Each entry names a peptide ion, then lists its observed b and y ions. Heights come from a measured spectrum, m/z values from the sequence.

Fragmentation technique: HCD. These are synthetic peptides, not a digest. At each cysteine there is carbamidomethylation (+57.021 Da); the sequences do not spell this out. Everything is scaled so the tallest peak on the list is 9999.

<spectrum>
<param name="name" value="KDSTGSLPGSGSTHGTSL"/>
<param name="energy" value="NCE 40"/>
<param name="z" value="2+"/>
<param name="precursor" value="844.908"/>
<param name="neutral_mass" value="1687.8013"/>
<mass_to_charge>110.071 132.102 219.134 244.129 331.161 377.203 432.209 489.230 514.262 557.280 576.262 615.310 685.321 689.346 702.342 759.363 843.421 846.395 903.417 930.453 1000.469 1074.506 1113.553 1175.554 1257.607</mass_to_charge>
<height>9999 200 1300 4499 1700 100 300 600 4599 200 1200 900 500 2199 400 500 100 500 600 200 3899 100 300 300 100</height>
<label>"imm. H" "y(1)" "y(2)" "b(2)" "b(3)" "y(4)" "b(4)" "b(5)" "y(5)" "y(12)^2" "b(6)" "y(6)" "b(15)^2" "b(7)" "y(7)" "y(8)" "b(9)" "y(9)" "y(10)" "b(10)" "y(11)" "b(12)" "y(12)" "b(13)" "y(14)"</label>
</spectrum>

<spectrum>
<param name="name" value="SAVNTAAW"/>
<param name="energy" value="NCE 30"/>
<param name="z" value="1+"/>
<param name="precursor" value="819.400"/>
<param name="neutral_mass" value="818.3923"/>
<mass_to_charge>159.076 205.097 258.145 276.134 347.171 372.188 448.219 473.235 544.273 562.262 615.310</mass_to_charge>
<height>757 2121 1817 2727 757 2575 1970 6362 9999 1970 8334</height>
<label>"b(2)" "y(1)" "b(3)" "y(2)" "y(3)" "b(4)" "y(4)" "b(5)" "b(6)" "y(5)" "b(7)"</label>
</spectrum>

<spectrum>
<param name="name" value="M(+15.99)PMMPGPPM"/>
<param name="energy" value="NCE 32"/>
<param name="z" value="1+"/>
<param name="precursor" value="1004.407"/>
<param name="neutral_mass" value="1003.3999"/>
<mass_to_charge>245.095 247.111 344.164 376.136 401.185 498.238 507.176 629.279 661.251</mass_to_charge>
<height>400 1300 9999 2400 1400 9101 1600 1400 900</height>
<label>"b(2)" "y(2)" "y(3)" "b(3)" "y(4)" "y(5)" "b(4)" "y(6)" "b(6)"</label>
</spectrum>

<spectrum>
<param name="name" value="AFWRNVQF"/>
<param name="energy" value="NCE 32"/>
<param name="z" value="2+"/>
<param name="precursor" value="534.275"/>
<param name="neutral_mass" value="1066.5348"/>
<mass_to_charge>166.086 219.113 294.145 387.706 561.293 663.357 675.336 774.405 849.437 902.463</mass_to_charge>
<height>9701 2300 1100 1000 1300 1800 4399 7900 9999 5000</height>
<label>"y(1)" "b(2)" "y(2)" "b(6)^2" "b(4)" "y(5)" "b(5)" "b(6)" "y(6)" "b(7)"</label>
</spectrum>

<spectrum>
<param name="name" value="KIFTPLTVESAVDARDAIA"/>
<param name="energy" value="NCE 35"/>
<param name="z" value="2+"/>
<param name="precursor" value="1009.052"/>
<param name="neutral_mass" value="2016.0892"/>
<mass_to_charge>203.139 242.186 389.255 490.302 545.304 616.341 700.439 731.368 764.404 830.437 901.474 988.506 1117.548 1216.617 1317.664 1430.749 1527.801</mass_to_charge>
<height>200 800 900 1400 600 9999 300 1200 500 600 900 2700 2500 1800 1700 400 2700</height>
<label>"y(2)" "b(2)" "b(3)" "b(4)" "y(5)" "y(6)" "b(6)" "y(7)" "y(15)^2" "y(8)" "y(9)" "y(10)" "y(11)" "y(12)" "y(13)" "y(14)" "y(15)"</label>
</spectrum>

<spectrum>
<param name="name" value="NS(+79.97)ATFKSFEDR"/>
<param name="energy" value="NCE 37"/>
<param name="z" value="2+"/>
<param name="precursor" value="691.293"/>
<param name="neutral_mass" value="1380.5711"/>
<mass_to_charge>175.119 282.049 290.146 391.196 419.188 464.730 515.254 550.772 566.257 653.289 781.384 928.452 1029.500 1100.537</mass_to_charge>
<height>3999 100 2900 500 700 300 400 100 1800 9999 5698 5400 4399 300</height>
<label>"y(1)" "b(2)" "y(2)" "y(6)^2" "y(3)" "y(7)^2" "y(8)^2" "y(9)^2" "y(4)" "y(5)" "y(6)" "y(7)" "y(8)" "y(9)"</label>
</spectrum>

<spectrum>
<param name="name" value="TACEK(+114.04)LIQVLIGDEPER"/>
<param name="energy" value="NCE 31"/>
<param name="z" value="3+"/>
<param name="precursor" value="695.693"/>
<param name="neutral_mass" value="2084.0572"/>
<mass_to_charge>173.092 175.119 333.123 401.214 408.198 409.197 462.165 464.740 465.739 529.769 530.257 579.303 635.845 645.284 702.305 704.303 812.457 815.389 817.387 928.473 930.471 956.993 992.512 1027.542 1058.530 1155.600 1157.598 1270.682</mass_to_charge>
<height>800 600 300 1600 600 300 300 100 400 1600 3601 1700 400 1800 9999 1100 200 7499 1800 3401 1500 100 100 1600 700 600 1000 400</height>
<label>"b(2)" "y(1)" "b(3)" "y(3)" "y(7)^2" "b(6)^2" "b(4)" "y(8)^2" "b(7)^2" "b(8)^2" "y(4)" "b(9)^2" "b(10)^2" "y(5)" "y(6)" "b(5)" "y(13)^2" "y(7)" "b(6)" "y(8)" "b(7)" "y(15)^2" "y(16)^2" "y(9)" "b(8)" "y(10)" "b(9)" "b(10)"</label>
</spectrum>

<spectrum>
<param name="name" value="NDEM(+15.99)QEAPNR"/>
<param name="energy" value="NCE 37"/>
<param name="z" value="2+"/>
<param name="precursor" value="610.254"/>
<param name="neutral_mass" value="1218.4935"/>
<mass_to_charge>175.119 230.077 289.162 359.120 386.215 457.252 506.155 586.294 714.353 861.388 990.431</mass_to_charge>
<height>2199 3999 800 2700 9999 9599 600 5200 5698 1500 400</height>
<label>"y(1)" "b(2)" "y(2)" "b(3)" "y(3)" "y(4)" "b(4)" "y(5)" "y(6)" "y(7)" "y(8)"</label>
</spectrum>

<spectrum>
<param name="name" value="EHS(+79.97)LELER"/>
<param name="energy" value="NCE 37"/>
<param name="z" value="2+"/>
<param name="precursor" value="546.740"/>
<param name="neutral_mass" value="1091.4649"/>
<mass_to_charge>175.119 267.109 304.162 417.246 434.107 482.218 546.288 659.372 826.371</mass_to_charge>
<height>8998 8300 3100 6801 300 2099 9999 7900 1300</height>
<label>"y(1)" "b(2)" "y(2)" "y(3)" "b(3)" "y(7)^2" "y(4)" "y(5)" "y(6)"</label>
</spectrum>